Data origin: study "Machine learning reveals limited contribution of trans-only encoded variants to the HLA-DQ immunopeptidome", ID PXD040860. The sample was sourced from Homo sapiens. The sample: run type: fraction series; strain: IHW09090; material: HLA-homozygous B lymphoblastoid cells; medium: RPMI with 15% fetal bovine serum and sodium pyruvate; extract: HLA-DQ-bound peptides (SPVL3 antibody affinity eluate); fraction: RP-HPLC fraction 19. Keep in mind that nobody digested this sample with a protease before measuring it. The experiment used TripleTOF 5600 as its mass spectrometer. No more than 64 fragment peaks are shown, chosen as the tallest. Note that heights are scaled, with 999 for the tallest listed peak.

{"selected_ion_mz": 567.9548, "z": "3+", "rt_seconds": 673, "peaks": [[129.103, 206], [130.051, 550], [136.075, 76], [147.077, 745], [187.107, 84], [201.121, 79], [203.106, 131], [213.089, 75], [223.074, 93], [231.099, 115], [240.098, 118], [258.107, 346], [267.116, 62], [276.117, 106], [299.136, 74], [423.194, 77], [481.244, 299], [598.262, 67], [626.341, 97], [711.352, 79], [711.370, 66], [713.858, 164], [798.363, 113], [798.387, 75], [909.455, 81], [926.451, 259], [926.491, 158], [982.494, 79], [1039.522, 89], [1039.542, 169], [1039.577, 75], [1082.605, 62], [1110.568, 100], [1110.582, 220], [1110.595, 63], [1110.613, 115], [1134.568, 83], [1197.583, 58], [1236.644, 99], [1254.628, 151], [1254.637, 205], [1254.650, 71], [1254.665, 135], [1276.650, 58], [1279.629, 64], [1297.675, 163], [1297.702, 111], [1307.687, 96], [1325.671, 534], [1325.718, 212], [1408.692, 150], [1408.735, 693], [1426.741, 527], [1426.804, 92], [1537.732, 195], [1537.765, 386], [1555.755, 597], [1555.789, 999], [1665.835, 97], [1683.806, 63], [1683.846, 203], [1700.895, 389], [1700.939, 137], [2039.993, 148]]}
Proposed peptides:
  KSIYRYDLASGATEQ - 99%
Modifications: none
Molecular formula: C74H116N20O26
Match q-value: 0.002
From protein: Sortilin-related receptor (SORL1, Q92673)
Order not shown by the fragments: K1-D7, S10-G11
Explained peaks:
130.051 y1-NH3
136.075 imm. Y
147.077 y1
213.089 internal TE-H2O
231.099 internal TE
258.107 y2-H2O
276.117 y2
598.262 internal YRYD
713.858 b13²⁺
909.455 b7-NH3
926.491 b7
1039.542 b8
1082.605 a9
1110.595 b9
1236.644 b11-H2O
1254.650 b11
1307.687 b12-H2O
1325.671 b12
1408.735 b13-H2O
1426.741 b13
1537.765 b14-H2O
1555.755 y14-H2O
1555.789 b14